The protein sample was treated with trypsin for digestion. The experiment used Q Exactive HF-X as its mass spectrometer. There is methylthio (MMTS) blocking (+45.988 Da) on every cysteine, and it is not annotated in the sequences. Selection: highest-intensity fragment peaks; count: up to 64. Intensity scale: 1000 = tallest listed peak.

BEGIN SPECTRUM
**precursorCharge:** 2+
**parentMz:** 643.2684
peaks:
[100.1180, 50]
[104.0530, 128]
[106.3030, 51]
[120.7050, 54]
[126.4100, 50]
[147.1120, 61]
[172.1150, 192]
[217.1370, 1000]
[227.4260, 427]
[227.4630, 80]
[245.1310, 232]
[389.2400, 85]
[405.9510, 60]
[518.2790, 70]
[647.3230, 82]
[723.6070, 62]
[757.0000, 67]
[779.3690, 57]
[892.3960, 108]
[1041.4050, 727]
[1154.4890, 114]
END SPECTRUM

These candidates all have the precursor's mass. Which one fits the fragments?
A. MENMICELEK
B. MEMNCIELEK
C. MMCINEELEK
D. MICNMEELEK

D, that is, MICNMEELEK. Series b and y, matched ions: 4 for A, 4 for B, 5 for C and 8 for D.

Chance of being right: 99%
Ions assigned: imm. M (104.0530) | y1 (147.1120) | a2 (217.1370) | b2 (245.1310) | y3 (389.2400) | y4 (518.2790) | y5 (647.3230) | y7 (892.3960) | y8 (1041.4050) | y9 (1154.4890)